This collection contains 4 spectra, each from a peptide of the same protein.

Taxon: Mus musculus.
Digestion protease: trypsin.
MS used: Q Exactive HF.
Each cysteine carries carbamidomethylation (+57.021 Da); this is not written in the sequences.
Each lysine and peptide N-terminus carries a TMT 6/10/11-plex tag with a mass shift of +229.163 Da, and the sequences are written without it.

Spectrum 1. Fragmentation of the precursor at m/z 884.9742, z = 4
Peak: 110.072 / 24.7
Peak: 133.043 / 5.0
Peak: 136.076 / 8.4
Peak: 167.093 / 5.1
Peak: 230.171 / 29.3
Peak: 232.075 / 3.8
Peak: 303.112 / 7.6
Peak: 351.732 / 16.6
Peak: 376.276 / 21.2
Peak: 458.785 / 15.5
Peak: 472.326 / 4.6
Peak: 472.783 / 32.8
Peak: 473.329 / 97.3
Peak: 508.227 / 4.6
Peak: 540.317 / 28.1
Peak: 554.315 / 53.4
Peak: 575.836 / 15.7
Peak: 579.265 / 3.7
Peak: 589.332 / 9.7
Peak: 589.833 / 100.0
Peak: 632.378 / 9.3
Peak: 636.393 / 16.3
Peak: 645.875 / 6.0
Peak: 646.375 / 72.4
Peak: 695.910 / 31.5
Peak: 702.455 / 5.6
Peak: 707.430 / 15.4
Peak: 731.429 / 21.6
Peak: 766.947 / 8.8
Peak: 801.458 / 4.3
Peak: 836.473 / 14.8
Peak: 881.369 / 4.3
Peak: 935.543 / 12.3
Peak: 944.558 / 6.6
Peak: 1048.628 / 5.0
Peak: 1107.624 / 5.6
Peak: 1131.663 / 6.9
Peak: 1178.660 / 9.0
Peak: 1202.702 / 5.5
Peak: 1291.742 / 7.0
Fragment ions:
  376.276 y1+ +K
  473.329 y2+ +P
  636.393 y3+ +Y
  707.430 y4+ +A
  836.473 y5+ +E
  935.543 y6+ +V
  1048.628 y7+ +I
  702.455 b2+ +KD
  351.732 b2++
  944.558 b5+ +GGQ
  472.783 b5++
  1107.624 b6+ +Y
  554.315 b6++
  1178.660 b7+ +A
  589.833 b7++
  1291.742 b8+ +L
  646.375 b8++
  695.910 b9++ +V
  731.429 b10++ +A
  766.947 b11++ +A
  1131.663 y8-CH4SO+
  589.332 y8-H2O++
  1202.702 y9-CH4SO+
  232.075 int AC
  303.112 int AAC
  110.072 immonium H
  133.043 immonium C(cam)
  136.076 immonium Y
  230.171 whole tag
Candidate peptides:
1. KDGGQYALVAACAAGGQGHAM(ox)IVEAYPK: 0.99

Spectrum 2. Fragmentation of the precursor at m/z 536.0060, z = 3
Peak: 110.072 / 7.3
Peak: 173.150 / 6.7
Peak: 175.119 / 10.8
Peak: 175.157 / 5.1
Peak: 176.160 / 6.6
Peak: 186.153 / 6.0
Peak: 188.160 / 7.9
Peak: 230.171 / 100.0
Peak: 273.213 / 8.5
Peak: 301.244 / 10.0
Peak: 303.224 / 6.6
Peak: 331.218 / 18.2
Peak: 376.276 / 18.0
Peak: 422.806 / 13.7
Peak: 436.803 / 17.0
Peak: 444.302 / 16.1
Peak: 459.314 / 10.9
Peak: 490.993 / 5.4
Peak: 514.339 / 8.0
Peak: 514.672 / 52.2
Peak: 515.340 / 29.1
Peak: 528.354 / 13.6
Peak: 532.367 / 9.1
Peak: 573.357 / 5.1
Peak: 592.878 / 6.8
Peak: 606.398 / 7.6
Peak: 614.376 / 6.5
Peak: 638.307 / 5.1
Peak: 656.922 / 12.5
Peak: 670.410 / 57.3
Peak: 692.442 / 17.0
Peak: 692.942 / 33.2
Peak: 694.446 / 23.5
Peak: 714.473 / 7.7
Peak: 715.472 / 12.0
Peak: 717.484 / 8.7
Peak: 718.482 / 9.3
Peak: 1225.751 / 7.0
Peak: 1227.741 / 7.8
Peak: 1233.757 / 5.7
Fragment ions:
  376.276 y1+ +K
  331.218 b1+ +T
  444.302 b2+ +L
  515.340 b3+ +A
  436.803 b4++ +K
  459.314 y2-CH4SO+
  573.357 y3-CH4SO+
  670.410 y4-CH4SO+
  303.224 a1+
  514.672 parent-CH4SO+++
  230.171 whole tag
Candidate peptides:
1. TLAKPNM(ox)K: 0.99

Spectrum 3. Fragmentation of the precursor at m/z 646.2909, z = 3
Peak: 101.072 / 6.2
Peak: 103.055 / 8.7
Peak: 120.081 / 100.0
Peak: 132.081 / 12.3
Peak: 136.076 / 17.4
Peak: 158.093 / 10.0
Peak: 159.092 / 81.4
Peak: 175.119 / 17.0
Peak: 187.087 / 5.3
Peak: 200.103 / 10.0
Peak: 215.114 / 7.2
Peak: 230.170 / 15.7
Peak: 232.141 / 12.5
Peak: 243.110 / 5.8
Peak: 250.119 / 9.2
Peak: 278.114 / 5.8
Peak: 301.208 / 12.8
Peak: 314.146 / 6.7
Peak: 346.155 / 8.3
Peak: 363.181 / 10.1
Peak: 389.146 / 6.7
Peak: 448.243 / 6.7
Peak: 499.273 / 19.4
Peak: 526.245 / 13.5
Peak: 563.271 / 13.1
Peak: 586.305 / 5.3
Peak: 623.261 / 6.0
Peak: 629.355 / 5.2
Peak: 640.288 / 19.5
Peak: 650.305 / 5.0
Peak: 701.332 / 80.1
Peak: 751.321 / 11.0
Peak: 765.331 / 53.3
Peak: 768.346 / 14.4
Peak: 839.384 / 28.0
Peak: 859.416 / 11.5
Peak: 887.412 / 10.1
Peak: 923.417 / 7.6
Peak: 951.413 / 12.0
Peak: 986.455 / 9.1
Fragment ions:
  175.119 y1+ +R
  232.141 y2+ +G
  363.181 y3+ +M
  526.245 y4+ +Y
  640.288 y5+ +N
  768.346 y6+ +Q
  839.384 y7+ +A
  986.455 y8+ +F
  301.208 b1+ +A
  448.243 b2+ +M(ox)
  563.271 b3+ +D
  650.305 b4+ +S
  765.331 b5+ +D
  951.413 b6+ +W
  158.093 y1-NH3+
  215.114 y2-NH3+
  346.155 y3-NH3+
  623.261 y5-NH3+
  751.321 y6-NH3+
  499.273 b3-CH4SO+
  586.305 b4-CH4SO+
  701.332 b5-CH4SO+
  887.412 b6-CH4SO+
  923.417 a6+
  200.103 int AQ
  243.110 int QN
  250.119 int NY-CO
  278.114 int NY
  314.146 int AQN
  389.146 int SDW
  101.072 immonium Q
  120.081 immonium F
  136.076 immonium Y
  159.092 immonium W
  230.170 whole tag
Candidate peptides:
1. AM(ox)DSDWFAQNYMGR: 0.99

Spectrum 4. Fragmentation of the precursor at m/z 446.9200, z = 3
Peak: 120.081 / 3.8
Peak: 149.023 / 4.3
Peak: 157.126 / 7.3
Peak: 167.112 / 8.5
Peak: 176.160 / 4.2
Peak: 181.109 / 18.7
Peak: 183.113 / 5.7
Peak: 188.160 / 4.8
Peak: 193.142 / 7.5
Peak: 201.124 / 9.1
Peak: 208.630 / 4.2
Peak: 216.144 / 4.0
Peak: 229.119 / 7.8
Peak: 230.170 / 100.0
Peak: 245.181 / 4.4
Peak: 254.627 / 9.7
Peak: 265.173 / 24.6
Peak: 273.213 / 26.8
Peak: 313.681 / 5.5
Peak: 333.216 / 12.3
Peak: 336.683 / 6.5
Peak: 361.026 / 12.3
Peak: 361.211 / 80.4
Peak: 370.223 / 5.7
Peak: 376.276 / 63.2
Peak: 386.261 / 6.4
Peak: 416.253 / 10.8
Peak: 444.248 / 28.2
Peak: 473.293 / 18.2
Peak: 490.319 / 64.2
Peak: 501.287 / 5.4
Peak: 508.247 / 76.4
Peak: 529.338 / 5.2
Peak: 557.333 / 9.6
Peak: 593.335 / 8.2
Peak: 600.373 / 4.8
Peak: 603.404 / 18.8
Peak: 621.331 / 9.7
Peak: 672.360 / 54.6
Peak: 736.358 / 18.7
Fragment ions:
  376.276 y1+ +K
  490.319 y2+ +N
  603.404 y3+ +L
  361.211 b1+ +M
  508.247 b2+ +M(ox)
  621.331 b3+ +L
  736.358 b4+ +D
  473.293 y2-NH3+
  444.248 b2-CH4SO+
  557.333 b3-CH4SO+
  672.360 b4-CH4SO+
  333.216 a1+
  593.335 a3+
  201.124 int LD-CO
  229.119 int LD
  230.170 whole tag
Candidate peptides:
1. MM(ox)LDLNK: 0.90

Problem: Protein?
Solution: Trifunctional enzyme subunit beta, mitochondrial (Hadhb, Q99JY0).

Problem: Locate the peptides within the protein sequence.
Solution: TLAKPNMK (46-53), MMLDLNK (183-189), AMDSDWFAQNYMGR (393-406), KDGGQYALVAACAAGGQGHAMIVEAYPK (448-475).

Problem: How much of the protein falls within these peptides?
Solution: 12% (57 of 475 residues).